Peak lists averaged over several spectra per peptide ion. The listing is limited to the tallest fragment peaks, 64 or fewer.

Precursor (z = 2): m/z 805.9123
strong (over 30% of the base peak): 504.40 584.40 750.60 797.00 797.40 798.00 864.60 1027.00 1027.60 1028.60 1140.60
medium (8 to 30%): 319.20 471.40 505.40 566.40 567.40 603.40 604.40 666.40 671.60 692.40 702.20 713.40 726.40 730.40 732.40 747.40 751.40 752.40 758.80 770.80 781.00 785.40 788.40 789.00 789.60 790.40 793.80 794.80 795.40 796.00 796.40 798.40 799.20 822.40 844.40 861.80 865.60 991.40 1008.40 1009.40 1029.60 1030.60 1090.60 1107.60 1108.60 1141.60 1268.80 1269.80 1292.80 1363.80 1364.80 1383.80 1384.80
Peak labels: 319.20 (y3), 504.40 (y5), 603.40 (y6), 750.60 (y7), 864.60 (y8), 1027.60 (y9), 1140.60 (y10), 1268.80 (y11), 1383.80 (y12), 692.40 (y12²⁺), 471.40 (b4), 584.40 (b5), 747.40 (b6), 1107.60 (b9), 1292.80 (b11), 1363.80 (b12), 566.40 (b5-H2O), 567.40 (b5-NH3), 730.40 (b6-NH3), 844.40 (b7-NH3), 1090.60 (b9-NH3), 797.40 (p-H2O²⁺), 505.40 (y5 M+1), 604.40 (y6 M+1), 751.40 (y7 M+1), 865.60 (y8 M+1), 1028.60 (y9 M+1), 1108.60 (b9 M+1), 1141.60 (y10 M+1), 1269.80 (y11 M+1), 1364.80 (b12 M+1), 1384.80 (y12 M+1)
Rank 1: NLDQLYNFVNAATK
Estimated confidence: secure
Modifications: none
Matched intensity: 57%
Order not fixed by the main ion series: N1-L2, N10-A11, T13-K14

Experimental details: The biological material was derived from Danio rerio. Spectra were acquired by CID fragmentation. Fragment m/z values are accurate only to about 0.5.